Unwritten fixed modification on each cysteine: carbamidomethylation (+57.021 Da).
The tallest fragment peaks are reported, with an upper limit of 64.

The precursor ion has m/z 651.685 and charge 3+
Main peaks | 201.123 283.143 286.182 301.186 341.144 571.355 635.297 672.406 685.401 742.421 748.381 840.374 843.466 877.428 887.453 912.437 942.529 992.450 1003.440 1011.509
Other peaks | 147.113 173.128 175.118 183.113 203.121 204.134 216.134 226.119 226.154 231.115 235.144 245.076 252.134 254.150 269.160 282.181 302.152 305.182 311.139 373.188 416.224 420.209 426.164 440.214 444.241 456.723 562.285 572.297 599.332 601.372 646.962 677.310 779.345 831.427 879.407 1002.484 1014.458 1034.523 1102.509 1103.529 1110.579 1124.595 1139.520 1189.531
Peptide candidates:
1. SKVEQPQDVVTGNPTVVR (confidence 99%)
Modifications: none; Explained intensity: 34%; Bonds covered: 10 of 17; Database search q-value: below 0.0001; From protein: Ras GTPase-activating-like protein IQGAP3 (IQGAP3, Q86VI3); Position in protein: 1020-1037; Species: Homo sapiens; Neutral mass: 1952.033 Da
Peak annotations: y1 = 175.12, b2 = 216.13, y5 2+ = 286.18, PQD internal = 341.14, PQDV internal = 440.21, b4 = 444.24, b8 2+ = 456.72, y5 = 571.36, b5 = 572.30, y6 = 685.40, y7 = 742.42, b16-H2O 2+ = 831.43, y8 = 843.47, b8 = 912.44, y9 = 942.53, b9 = 1011.51, b10 = 1110.58
Probable second peptide in the scan: YFDEISQDTGK [z=2] - y1 = 147.11, y2 = 204.13, y3 = 305.18, b2 = 311.14, y4 = 420.21, b3 = 426.16, y6 = 635.30, y7 = 748.38, y8 = 877.43, y9 = 992.45, y10 = 1139.52

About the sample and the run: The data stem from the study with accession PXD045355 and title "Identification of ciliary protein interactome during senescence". The sample derives from Homo sapiens. Sample conditions: strain: RPTEC/TERT1; material: renal proximal tubular epithelial cells; genotype: APEX2 only; extract: streptavidin enrichment of biotinylated proteins. enzyme=trypsin. MS used: Q Exactive.